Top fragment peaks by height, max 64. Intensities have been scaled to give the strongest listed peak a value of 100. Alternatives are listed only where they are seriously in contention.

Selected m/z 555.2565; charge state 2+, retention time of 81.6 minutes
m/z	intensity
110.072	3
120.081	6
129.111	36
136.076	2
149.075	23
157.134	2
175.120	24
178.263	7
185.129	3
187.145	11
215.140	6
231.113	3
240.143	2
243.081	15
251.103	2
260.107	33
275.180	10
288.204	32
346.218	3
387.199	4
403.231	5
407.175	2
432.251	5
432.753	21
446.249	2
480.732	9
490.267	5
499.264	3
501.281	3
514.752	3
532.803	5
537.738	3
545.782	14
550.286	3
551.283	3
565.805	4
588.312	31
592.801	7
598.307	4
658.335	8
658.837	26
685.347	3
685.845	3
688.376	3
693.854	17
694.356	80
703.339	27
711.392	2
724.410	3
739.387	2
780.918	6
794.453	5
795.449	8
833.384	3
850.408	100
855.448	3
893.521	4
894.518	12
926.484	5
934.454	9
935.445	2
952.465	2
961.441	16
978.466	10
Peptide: MQFDGQDLR (prob. 99%)
Intensity explained: 44% | Stretches of unproven order: G5-Q6
Fragment ions:
mz,ion
120.08,imm. F
175.12,y1
243.08,b2-NH3
260.11,b2
288.20,y2
403.23,y3
407.18,b3
480.73,y8-H2O^2+
588.31,y5
703.34,y6
833.38,y7-NH3
850.41,y7
961.44,y8-NH3
978.47,y8

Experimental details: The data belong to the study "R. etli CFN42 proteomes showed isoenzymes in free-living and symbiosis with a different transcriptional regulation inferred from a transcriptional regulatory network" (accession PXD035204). The biological material was derived from Rhizobium etli CFN 42. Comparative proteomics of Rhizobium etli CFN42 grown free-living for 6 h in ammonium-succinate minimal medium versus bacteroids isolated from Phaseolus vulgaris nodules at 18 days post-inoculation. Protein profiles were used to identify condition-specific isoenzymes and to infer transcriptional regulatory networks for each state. Sample details: strain: CFN42; material: free-living cells; setting: free-living culture; time: 6 h growth; medium: minimal medium with ammonium chloride and succinate. Cleavage enzyme: trypsin. Instrument = LTQ; fragmentation = HCD.